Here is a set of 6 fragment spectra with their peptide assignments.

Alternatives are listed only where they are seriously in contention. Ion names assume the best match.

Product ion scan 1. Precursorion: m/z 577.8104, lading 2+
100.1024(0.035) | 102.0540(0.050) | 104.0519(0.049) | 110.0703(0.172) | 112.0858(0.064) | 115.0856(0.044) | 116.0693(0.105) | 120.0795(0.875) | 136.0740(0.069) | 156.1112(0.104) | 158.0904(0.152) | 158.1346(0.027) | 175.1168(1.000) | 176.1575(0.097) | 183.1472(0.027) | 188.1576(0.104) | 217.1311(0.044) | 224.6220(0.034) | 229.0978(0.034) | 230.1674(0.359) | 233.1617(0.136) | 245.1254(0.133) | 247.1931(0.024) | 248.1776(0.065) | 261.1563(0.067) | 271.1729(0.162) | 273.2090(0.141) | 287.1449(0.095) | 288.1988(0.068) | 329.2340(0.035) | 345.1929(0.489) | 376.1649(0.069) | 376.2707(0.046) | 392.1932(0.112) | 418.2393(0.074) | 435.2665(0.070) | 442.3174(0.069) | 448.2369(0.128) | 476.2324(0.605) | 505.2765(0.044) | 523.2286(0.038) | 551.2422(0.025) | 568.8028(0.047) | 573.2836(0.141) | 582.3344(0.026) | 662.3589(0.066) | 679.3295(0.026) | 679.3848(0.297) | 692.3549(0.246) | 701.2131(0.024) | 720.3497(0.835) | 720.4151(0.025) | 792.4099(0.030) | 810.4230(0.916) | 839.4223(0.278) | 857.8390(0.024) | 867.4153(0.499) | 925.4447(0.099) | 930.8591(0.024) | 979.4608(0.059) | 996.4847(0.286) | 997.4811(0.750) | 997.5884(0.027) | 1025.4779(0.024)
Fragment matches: 175.1168 y1; 288.1988 y2; 435.2665 y3; 582.3344 y4; 679.3848 y5; 810.4230 y6; 345.1929 b1; 476.2324 b2; 573.2836 b3; 720.3497 b4; 867.4153 b5; 158.0904 y1-NH3; 271.1729 y2-NH3; 418.2393 y3-NH3; 662.3589 y5-NH3; 448.2369 a2; 692.3549 a4; 839.4223 a5; 568.8028 parent-H2O(2+); 217.1311 PF-CO internal; 229.0978 MP internal; 233.1617 FI-CO internal; 245.1254 PF internal; 261.1563 FI internal; 376.1649 MPF internal; 392.1932 PFF internal; 505.2765 PFFI internal; 523.2286 MPFF internal; 104.0519 immonium M; 112.0858 immonium R-NH3; 120.0795 immonium F; 230.1674 whole tag
What it could be: {"(+229.16)-DMPFFIR": "99%"}
Molecular formula: C52[13C]4H84N11[15N]O12S
Explained intensity: 75%
Source protein: Methyltransferase type 11 domain-containing protein (NEMVEDRAFT_v1g178601, A7RJ18)
Neutral mass: 1153.606 Da
Residues the ladder does not order: none

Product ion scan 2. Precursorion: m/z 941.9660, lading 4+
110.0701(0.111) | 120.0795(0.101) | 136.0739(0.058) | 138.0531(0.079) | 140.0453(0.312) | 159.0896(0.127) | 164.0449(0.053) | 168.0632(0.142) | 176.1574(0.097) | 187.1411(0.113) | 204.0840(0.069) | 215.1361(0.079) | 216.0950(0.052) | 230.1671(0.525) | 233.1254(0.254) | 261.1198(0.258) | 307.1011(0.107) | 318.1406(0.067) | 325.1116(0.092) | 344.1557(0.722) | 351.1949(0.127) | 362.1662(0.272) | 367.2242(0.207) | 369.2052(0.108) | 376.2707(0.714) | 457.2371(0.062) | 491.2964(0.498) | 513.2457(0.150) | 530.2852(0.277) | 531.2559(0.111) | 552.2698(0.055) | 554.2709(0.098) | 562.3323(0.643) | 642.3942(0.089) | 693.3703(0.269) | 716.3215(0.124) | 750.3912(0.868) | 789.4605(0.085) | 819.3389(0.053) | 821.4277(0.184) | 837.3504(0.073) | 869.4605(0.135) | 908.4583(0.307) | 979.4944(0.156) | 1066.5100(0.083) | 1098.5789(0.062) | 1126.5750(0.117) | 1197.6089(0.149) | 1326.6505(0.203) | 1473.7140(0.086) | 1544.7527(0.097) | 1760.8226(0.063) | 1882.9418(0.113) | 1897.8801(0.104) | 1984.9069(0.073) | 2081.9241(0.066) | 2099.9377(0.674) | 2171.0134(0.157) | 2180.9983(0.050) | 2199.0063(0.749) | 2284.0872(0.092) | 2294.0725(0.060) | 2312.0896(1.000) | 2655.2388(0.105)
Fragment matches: 376.2707 y1; 491.2964 y2; 562.3323 y3; 693.3703 y4; 750.3912 y5; 821.4277 y6; 908.4583 y7; 979.4944 y8; 367.2242 b1; 530.2852 b2; 869.4605 b5; 1126.5750 b7; 1197.6089 b8; 1326.6505 b9; 1473.7140 b10; 1544.7527 b11; 1760.8226 b13; 1897.8801 b14; 1984.9069 b15; 2099.9377 b16; 2199.0063 b17; 2312.0896 b18; 2081.9241 b16-H2O; 2180.9983 b17-H2O; 2294.0725 b18-H2O; 2655.2388 b21-H2O; 1098.5789 a7; 2171.0134 a17; 2284.0872 a18; 187.1411 TI-CO internal; 215.1361 TI internal; 216.0950 SAG internal; 233.1254 YP-CO internal; 261.1198 YP internal; 344.1557 PYT-H2O internal; 362.1662 PYT internal; 110.0701 immonium H; 120.0795 immonium F; 136.0739 immonium Y; 159.0896 immonium W; 230.1671 whole tag
What it could be: {"(+229.16)-HYPIEAWAEFASEHSDVLPYTIASAGMADK(+229.16)": "99%"}
Molecular formula: C166[13C]8H256N38[15N]2O51S
Explained intensity: 82%
Source protein: GMP reductase (NEMVEDRAFT_v1g227565, A7SWU4)
Neutral mass: 3763.835 Da
Residues the ladder does not order: P3-E5, A6-W7, S12-E13, P19-I22

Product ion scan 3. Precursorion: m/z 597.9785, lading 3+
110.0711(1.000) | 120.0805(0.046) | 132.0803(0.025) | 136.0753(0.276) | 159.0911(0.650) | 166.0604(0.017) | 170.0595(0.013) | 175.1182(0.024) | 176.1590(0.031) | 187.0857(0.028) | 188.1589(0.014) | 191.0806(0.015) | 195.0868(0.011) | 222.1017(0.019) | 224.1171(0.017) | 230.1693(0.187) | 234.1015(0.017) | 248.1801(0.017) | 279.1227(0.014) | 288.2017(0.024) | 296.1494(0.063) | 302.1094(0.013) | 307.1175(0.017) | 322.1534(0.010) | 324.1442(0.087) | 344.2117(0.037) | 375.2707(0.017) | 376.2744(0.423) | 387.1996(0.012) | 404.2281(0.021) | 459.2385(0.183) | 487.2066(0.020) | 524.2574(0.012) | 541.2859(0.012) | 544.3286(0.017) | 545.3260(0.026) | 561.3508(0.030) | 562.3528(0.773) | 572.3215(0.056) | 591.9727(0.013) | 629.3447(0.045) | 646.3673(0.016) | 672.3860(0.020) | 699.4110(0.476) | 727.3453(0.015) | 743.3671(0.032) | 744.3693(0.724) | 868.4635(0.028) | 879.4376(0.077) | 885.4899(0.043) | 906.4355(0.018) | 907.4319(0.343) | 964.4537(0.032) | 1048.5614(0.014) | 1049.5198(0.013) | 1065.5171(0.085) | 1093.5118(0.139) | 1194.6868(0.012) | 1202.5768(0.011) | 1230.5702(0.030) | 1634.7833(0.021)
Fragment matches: 376.2744 y1; 562.3528 y2; 699.4110 y3; 885.4899 y4; 1048.5614 y5; 344.2117 b1; 459.2385 b2; 572.3215 b3; 629.3447 b4; 744.3693 b5; 907.4319 b6; 1093.5118 b7; 1230.5702 b8; 545.3260 y2-NH3; 868.4635 y4-NH3; 727.3453 b5-NH3; 544.3286 a3; 879.4376 a6; 1065.5171 a7; 1202.5768 a8; 591.9727 parent-H2O(3+); 296.1494 WH-CO internal; 324.1442 WH internal; 487.2066 YWH internal; 110.0711 immonium H; 136.0753 immonium Y; 159.0911 immonium W; 230.1693 whole tag
What it could be: {"(+229.16)-NDLGDYWHWK(+229.16)": "99%"}
Molecular formula: C79[13C]8H120N18[15N]2O21
Explained intensity: 90%
Source protein: DM10 domain-containing protein (NEMVEDRAFT_v1g192627, A7SR82)
Neutral mass: 1790.914 Da
Residues the ladder does not order: none

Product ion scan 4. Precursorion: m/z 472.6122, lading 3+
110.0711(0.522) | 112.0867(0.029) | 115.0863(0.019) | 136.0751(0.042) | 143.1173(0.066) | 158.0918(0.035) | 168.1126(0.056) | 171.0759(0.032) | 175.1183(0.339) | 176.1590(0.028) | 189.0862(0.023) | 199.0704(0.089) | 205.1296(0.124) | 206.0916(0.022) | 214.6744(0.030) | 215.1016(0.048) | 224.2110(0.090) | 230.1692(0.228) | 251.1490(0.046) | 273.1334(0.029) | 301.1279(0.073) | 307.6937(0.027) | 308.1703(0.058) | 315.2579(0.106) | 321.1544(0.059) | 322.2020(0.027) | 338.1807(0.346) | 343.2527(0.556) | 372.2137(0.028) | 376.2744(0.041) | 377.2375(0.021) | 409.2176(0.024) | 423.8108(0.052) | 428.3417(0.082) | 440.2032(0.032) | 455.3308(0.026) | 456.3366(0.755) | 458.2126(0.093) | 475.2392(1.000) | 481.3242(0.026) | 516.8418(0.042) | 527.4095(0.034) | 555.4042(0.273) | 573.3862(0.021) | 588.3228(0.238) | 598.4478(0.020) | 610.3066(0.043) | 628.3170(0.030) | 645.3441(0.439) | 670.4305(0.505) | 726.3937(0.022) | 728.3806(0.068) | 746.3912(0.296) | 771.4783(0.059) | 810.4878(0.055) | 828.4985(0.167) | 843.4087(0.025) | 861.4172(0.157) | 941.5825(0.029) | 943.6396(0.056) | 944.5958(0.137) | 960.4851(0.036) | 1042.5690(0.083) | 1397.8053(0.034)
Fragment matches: 175.1183 y1; 338.1807 y2; 475.2392 y3; 588.3228 y4; 645.3441 y5; 746.3912 y6; 861.4172 y7; 960.4851 y8; 343.2527 b1; 456.3366 b2; 555.4042 b3; 670.4305 b4; 771.4783 b5; 828.4985 b6; 941.5825 b7; 158.0918 y1-NH3; 321.1544 y2-NH3; 458.2126 y3-NH3; 628.3170 y5-NH3; 728.3806 y6-H2O; 843.4087 y7-H2O; 810.4878 b6-H2O; 315.2579 a1; 428.3417 a2; 527.4095 a3; 215.1016 VD internal; 251.1490 LH internal; 273.1334 HY-CO internal; 301.1279 HY internal; 308.1703 GLH internal; 409.2176 TGLH internal; 110.0711 immonium H; 112.0867 immonium R-NH3; 136.0751 immonium Y; 230.1692 whole tag
What it could be: {"(+229.16)-LIVDTGLHYR": "99%"}
Molecular formula: C62[13C]4H107N16[15N]O17
Explained intensity: 84%
Source protein: DUF885 domain-containing protein (NEMVEDRAFT_v1g219291, A7SY04)
Neutral mass: 1414.815 Da
Residues the ladder does not order: none

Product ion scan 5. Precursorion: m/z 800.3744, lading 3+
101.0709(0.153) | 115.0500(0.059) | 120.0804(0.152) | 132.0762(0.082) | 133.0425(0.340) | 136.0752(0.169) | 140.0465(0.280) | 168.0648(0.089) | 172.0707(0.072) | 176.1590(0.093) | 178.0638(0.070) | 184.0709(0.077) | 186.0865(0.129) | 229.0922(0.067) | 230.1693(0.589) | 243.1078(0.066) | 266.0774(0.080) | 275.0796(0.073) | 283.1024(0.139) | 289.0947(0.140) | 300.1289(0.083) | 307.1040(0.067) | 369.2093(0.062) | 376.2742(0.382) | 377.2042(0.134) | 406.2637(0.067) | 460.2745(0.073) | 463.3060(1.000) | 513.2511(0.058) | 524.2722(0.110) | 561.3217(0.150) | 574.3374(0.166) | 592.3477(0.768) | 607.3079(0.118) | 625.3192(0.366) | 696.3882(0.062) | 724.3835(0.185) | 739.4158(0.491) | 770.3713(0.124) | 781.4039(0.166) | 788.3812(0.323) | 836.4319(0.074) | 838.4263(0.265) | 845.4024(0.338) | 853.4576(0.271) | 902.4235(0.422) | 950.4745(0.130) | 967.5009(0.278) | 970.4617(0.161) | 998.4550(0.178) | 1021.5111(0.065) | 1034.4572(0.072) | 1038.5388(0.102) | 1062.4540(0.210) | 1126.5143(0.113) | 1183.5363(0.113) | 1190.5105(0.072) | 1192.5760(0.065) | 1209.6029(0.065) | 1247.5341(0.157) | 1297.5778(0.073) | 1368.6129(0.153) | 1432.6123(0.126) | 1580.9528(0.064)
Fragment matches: 376.2742 y1; 463.3060 y2; 592.3477 y3; 739.4158 y4; 853.4576 y5; 967.5009 y6; 1038.5388 y7; 1209.6029 y9; 377.2042 b1; 524.2722 b2; 625.3192 b3; 788.3812 b4; 845.4024 b5; 902.4235 b6; 1062.4540 b7; 1190.5105 b8; 1247.5341 b9; 1432.6123 b11; 574.3374 y3-H2O; 836.4319 y5-NH3; 950.4745 y6-NH3; 1021.5111 y7-NH3; 1192.5760 y9-NH3; 460.2745 b2-CH4SO; 561.3217 b3-CH4SO; 607.3079 b3-H2O; 724.3835 b4-CH4SO; 770.3713 b4-H2O; 781.4039 b5-CH4SO; 838.4263 b6-CH4SO; 998.4550 b7-CH4SO; 1126.5143 b8-CH4SO; 1183.5363 b9-CH4SO; 1297.5778 b10-CH4SO; 1368.6129 b11-CH4SO; 1034.4572 a7; 115.0500 GG internal; 172.0707 GN internal; 186.0865 QG internal; 229.0922 NN internal; 243.1078 GNA internal; 275.0796 GGC(+57.02) internal; 289.0947 C(+57.02)Q internal; 300.1289 QGN internal; 101.0709 immonium Q; 120.0804 immonium F; 133.0425 immonium C(cam); 136.0752 immonium Y; 230.1693 whole tag
What it could be: {"(+229.16)-M(+15.99)FTYGGC(+57.02)QGNANNFESK(+229.16)": "99%"}
Molecular formula: C97[13C]8H157N25[15N]2O33S2
Explained intensity: 87%
Neutral mass: 2398.101 Da
Residues the ladder does not order: none

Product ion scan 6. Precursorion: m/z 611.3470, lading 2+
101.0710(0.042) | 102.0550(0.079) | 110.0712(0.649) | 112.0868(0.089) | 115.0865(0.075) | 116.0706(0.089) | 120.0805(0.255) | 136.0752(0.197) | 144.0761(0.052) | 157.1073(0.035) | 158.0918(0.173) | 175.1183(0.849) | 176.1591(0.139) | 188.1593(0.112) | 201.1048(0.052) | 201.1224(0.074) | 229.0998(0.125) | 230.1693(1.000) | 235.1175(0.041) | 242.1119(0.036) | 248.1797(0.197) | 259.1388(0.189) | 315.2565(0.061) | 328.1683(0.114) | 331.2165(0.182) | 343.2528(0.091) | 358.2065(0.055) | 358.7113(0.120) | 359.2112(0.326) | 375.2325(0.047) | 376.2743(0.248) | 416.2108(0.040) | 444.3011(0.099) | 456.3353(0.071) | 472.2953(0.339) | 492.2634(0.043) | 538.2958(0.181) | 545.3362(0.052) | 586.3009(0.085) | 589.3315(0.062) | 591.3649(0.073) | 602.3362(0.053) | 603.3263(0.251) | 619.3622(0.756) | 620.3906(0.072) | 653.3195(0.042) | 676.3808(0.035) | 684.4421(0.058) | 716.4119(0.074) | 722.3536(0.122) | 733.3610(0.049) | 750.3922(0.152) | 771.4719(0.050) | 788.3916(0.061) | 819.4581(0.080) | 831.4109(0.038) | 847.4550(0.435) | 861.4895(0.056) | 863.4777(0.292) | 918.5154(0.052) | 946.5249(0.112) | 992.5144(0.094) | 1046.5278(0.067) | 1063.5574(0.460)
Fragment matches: 175.1183 y1; 375.2325 y3; 603.3263 y5; 750.3922 y6; 863.4777 y7; 359.2112 b1; 472.2953 b2; 619.3622 b3; 716.4119 b4; 847.4550 b5; 946.5249 b6; 157.1073 y1-H2O; 158.0918 y1-NH3; 259.1388 y2-NH3; 358.2065 y3-NH3; 586.3009 y5-NH3; 733.3610 y6-NH3; 331.2165 a1; 444.3011 a2; 591.3649 a3; 819.4581 a5; 602.3362 parent-H2O(2+); 201.1048 PM-CO internal; 201.1224 VT internal; 229.0998 PM internal; 328.1683 PMV internal; 102.0550 immonium E; 112.0868 immonium R-NH3; 120.0805 immonium F; 230.1693 whole tag
What it could be: {"(+229.16)-ELFPMVTR": "99%"}
Molecular formula: C53[13C]4H93N12[15N]O14S
Explained intensity: 63%
Neutral mass: 1220.679 Da
Residues the ladder does not order: none

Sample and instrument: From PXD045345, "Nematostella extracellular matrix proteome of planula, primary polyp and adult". Sample origin: Nematostella vectensis. The peptides come from proteins digested with trypsin. For these measurements the instrument was Q Exactive.